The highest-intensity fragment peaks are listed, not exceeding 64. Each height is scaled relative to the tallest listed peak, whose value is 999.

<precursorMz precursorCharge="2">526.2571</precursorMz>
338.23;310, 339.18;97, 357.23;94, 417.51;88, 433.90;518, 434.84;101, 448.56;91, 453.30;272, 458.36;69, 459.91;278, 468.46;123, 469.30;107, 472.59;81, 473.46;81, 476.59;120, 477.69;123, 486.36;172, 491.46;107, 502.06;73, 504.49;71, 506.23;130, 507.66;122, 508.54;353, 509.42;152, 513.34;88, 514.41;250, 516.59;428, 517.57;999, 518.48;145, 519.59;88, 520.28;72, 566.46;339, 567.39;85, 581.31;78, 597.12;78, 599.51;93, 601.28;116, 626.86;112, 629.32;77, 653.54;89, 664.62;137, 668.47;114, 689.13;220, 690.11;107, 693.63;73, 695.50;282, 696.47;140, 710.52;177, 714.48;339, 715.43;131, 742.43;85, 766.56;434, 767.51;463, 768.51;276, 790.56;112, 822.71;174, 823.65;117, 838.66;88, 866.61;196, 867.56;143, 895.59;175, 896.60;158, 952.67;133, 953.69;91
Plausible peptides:
#1 VGEAEIDYR: 0.99
Bond coverage: 7 of 8; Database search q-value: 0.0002; Neutral mass: 1050.500 Da
Labelled peaks: 338.23 y2; 453.30 y3; 566.46 y4; 695.50 y5; 766.56 y6; 895.59 y7; 448.56 y7²⁺; 952.67 y8; 357.23 b4; 486.36 b5; 599.51 b6; 714.48 b7; 581.31 b6-H2O; 458.36 a5; 517.57 precursor-H2O²⁺; 567.39 y4+i; 715.43 b7+i; 953.69 y8+i

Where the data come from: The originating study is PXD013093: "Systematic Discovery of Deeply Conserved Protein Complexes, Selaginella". This one is from Selaginella moellendorffii. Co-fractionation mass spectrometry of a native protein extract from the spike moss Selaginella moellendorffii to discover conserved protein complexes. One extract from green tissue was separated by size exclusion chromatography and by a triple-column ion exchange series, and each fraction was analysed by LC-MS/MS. Protein digestion was performed with trypsin. Tandem mass spectra were obtained on Orbitrap Fusion Lumos. Fragment masses are of low resolution, good to about 0.5 m/z.